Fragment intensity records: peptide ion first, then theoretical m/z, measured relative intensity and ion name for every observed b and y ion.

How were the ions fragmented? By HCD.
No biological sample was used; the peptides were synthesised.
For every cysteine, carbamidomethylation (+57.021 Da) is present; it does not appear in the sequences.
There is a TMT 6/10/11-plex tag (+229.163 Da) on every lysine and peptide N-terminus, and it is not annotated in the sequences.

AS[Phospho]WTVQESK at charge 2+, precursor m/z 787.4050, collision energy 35
301.207   91 <b1>
376.276   62 <y1>
463.308   100 <y2>
468.206   12 <b2>
592.350   51 <y3>
654.285   3 <b3>
720.409   75 <y4>
819.477   40 <y5>
920.525   37 <y6>
982.460   3 <b6>
1106.604   27 <y7>

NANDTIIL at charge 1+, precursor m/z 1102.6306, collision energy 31
344.213   18 <b1>
415.250   16 <b2>
529.293   15 <b3>
644.320   99 <b4>
745.368   91 <b5>
858.452   100 <b6>
971.536   63 <b7>

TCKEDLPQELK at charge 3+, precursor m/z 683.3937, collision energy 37
331.218   3 <b1>
376.276   16 <y1>
422.260   4 <y5^2>
424.757   2 <b3^2>
489.278   5 <b4^2>
489.360   14 <y2>
491.249   2 <b2>
546.792   100 <b5^2>
603.334   13 <b6^2>
618.402   12 <y3>
651.860   3 <b7^2>
715.889   6 <b8^2>
746.461   6 <y4>
779.466   1 <y9^2>
780.411   8 <b9^2>
836.953   2 <b10^2>
843.514   28 <y5>
859.482   2 <y10^2>
956.598   13 <y6>
977.549   1 <b4>
1071.625   2 <y7>
1092.576   15 <b5>
1205.660   4 <b6>

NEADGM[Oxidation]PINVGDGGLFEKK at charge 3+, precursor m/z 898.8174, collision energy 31
344.213   8 <b1>
367.270   13 <y2^2>
376.276   12 <y1>
431.792   3 <y3^2>
473.256   13 <b2>
505.326   9 <y4^2>
544.293   9 <b3>
561.868   4 <y5^2>
590.379   5 <y6^2>
618.889   100 <y7^2>
659.320   51 <b4>
676.403   6 <y8^2>
704.914   17 <y9^2>
716.341   13 <b5>
733.534   6 <y2>
754.448   10 <y10^2>
811.469   14 <y11^2>
862.576   7 <y3>
863.377   44 <b6>
916.538   32 <y13^2>
1009.645   9 <y4>
1018.566   14 <y15^2>
1073.513   6 <b8>
1076.080   2 <y16^2>
1111.598   3 <y17^2>
1160.088   2 <b18^2>
1176.120   2 <y18^2>
1179.750   3 <y6>
1187.556   4 <b9>
1286.625   3 <b10>
1351.799   4 <y8>
1408.820   18 <y9>
1458.673   9 <b12>
1507.888   4 <y10>
1621.931   6 <y11>

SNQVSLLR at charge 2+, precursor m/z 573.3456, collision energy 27
175.119   100 <y1>
288.203   5 <y2>
317.202   14 <b1>
401.287   2 <y3>
431.245   6 <b2>
488.319   6 <y4>
559.304   14 <b3>
587.388   5 <y5>
658.372   16 <b4>
715.446   3 <y6>
745.404   17 <b5>
829.489   7 <y7>
858.488   27 <b6>
971.572   22 <b7>

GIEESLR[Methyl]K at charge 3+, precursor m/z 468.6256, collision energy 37
273.700   4 <y2^2>
287.192   14 <b1>
330.242   6 <y3^2>
373.758   59 <y4^2>
376.276   100 <y1>
400.276   37 <b2>
438.279   39 <y5^2>
502.801   11 <y6^2>
514.801   10 <b7^2>
529.318   56 <b3>
559.343   12 <y7^2>
658.361   56 <b4>
745.393   52 <b5>
858.477   12 <b6>
1004.594   3 <y6>

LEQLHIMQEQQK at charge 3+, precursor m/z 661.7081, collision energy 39
343.254   6 <b1>
376.276   30 <y1>
425.753   100 <b5^2>
472.297   15 <b2>
482.295   21 <b6^2>
504.334   23 <y2>
547.815   6 <b7^2>
600.355   61 <b3>
611.844   6 <b8^2>
632.393   22 <y3>
676.366   4 <b9^2>
713.440   100 <b4>
761.435   20 <y4>
850.498   19 <b5>
889.494   14 <y5>
963.582   4 <b6>
1020.535   20 <y6>
1094.623   2 <b7>
1133.619   5 <y7>

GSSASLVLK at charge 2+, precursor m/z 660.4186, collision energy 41
287.192   20 <b1>
374.224   17 <b2>
376.276   76 <y1>
461.256   29 <b3>
489.360   60 <y2>
532.293   32 <b4>
588.428   30 <y3>
619.325   81 <b5>
701.512   10 <y4>
732.409   100 <b6>
788.544   17 <y5>
831.477   87 <b7>
859.581   8 <y6>
944.561   31 <b8>
946.613   9 <y7>
1033.646   3 <y8>

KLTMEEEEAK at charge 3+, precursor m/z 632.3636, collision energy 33
224.160   4 <y2^2>
294.218   25 <b1^2>
350.760   27 <b2^2>
376.276   77 <y1>
401.284   84 <b3^2>
447.313   75 <y2>
466.804   36 <b4^2>
531.325   100 <b5^2>
576.355   52 <y3>
587.428   11 <b1>
595.846   98 <b6^2>
660.368   86 <b7^2>
705.398   44 <y4>
724.889   76 <b8^2>
760.408   25 <b9^2>
801.560   8 <b3>
834.441   41 <y5>
963.483   19 <y6>
1061.643   5 <b5>
1094.524   16 <y7>
1195.571   8 <y8>

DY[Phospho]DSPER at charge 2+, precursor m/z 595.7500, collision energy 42
175.119   100 <y1>
304.162   3 <y2>
345.197   23 <b1>
401.214   17 <y3>
488.246   71 <y4>
588.227   9 <b2>
603.273   3 <y5>
703.254   49 <b3>
790.286   23 <b4>
846.303   10 <y6>
1016.381   9 <b6>

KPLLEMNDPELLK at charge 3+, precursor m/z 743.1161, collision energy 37
294.218   11 <b1^2>
342.744   3 <b2^2>
376.276   49 <y1>
399.286   25 <b3^2>
414.773   10 <y5^2>
455.828   27 <b4^2>
489.360   46 <y2>
520.349   72 <b5^2>
585.870   21 <b6^2>
587.428   42 <b1>
602.444   38 <y3>
642.891   22 <b7^2>
684.481   1 <b2>
700.405   100 <b8^2>
731.486   17 <y4>
748.931   3 <b9^2>
797.565   6 <b3>
813.452   12 <b10^2>
828.539   91 <y5>
869.994   3 <b11^2>
910.649   7 <b4>
926.536   2 <b12^2>
943.566   8 <y6>
1039.692   12 <b5>
1057.609   6 <y7>
1170.732   4 <b6>
1188.650   4 <y8>
1284.775   4 <b7>
1317.692   2 <y9>
1399.802   11 <b8>
1640.913   3 <y12>